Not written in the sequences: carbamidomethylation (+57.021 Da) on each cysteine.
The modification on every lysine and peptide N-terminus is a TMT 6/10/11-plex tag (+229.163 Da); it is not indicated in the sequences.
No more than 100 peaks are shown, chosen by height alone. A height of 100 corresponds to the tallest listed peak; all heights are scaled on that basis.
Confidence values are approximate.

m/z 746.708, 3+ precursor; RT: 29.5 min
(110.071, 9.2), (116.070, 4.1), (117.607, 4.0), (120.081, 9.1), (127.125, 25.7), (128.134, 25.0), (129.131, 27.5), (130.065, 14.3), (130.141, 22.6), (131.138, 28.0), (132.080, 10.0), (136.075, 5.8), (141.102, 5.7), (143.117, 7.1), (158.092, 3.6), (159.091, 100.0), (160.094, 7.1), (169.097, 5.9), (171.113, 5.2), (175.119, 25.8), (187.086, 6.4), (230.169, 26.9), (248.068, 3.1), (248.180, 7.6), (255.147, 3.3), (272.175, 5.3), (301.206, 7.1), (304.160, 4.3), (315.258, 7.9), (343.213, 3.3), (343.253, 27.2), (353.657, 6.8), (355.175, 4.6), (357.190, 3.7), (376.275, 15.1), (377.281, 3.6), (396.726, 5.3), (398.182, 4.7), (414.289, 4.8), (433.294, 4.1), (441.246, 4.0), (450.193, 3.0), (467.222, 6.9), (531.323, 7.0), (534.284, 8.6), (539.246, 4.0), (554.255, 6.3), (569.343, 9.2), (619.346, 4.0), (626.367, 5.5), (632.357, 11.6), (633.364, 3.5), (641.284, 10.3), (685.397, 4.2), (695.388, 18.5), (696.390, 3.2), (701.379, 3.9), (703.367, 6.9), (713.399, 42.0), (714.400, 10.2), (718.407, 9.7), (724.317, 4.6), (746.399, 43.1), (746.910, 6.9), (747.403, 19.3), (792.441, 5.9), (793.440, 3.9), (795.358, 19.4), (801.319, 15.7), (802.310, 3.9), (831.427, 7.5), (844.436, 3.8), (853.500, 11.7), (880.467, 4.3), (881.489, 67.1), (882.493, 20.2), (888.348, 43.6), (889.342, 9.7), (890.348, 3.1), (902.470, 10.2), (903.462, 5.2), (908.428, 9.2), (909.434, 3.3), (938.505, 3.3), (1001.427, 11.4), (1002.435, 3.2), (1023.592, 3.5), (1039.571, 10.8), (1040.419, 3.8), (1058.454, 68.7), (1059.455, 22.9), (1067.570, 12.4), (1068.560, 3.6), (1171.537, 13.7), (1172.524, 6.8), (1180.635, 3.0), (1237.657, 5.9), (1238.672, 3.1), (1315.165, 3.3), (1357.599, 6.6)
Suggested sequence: LPEGSPAWLGISCSSYER (prob. 0.99)
Modifications: only the fixed ones
Intensity explained: 69%
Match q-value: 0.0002
Measured neutral mass: 2237.102 Da
Order taken from the database: P2-E3, P6-A7
Peak assignments: 175.12 = y1 | 304.16 = y2 | 467.22 = y3 | 554.26 = y4 | 641.28 = y5 | 801.32 = y6 | 888.35 = y7 | 1001.43 = y8 | 1058.45 = y9 | 1171.54 = y10 | 1357.60 = y11 | 343.25 = b1 | 569.34 = b3 | 626.37 = b4 | 713.40 = b5 | 881.49 = b7 | 1067.57 = b8 | 1180.64 = b9 | 1237.66 = b10 | 158.09 = y1-NH3 | 450.19 = y3-NH3 | 695.39 = b5-H2O | 792.44 = b6-H2O | 315.26 = a1 | 853.50 = a7 | 1039.57 = a8 | 141.10 = PA-CO internal | 143.12 = LG-CO internal | 169.10 = PA internal | 171.11 = LG internal | 248.07 = SC internal | 355.18 = PAW internal | 357.19 = WLG internal | 539.25 = PEGSPA internal | 136.08 = Imm-Y | 159.09 = Imm-W | 230.17 = intact tag | 127.13 = tag reporter | 128.13 = tag reporter | 129.13 = tag reporter | 130.14 = tag reporter | 131.14 = tag reporter | 160.09 = Imm-W 13C | 696.39 = b5-H2O 13C | 714.40 = b5 13C | 793.44 = b6-H2O 13C | 882.49 = b7 13C | 1002.44 = y8 13C | 1059.46 = y9 13C

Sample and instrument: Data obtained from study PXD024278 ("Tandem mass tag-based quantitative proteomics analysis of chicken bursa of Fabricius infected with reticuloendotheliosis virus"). The sample comes from Gallus gallus. Sample details: strain: specific-pathogen-free chicken; material: bursa of Fabricius; fraction: 5. Proteolytic enzyme: trypsin. Note that the data were acquired on Q Exactive Plus with HCD fragmentation.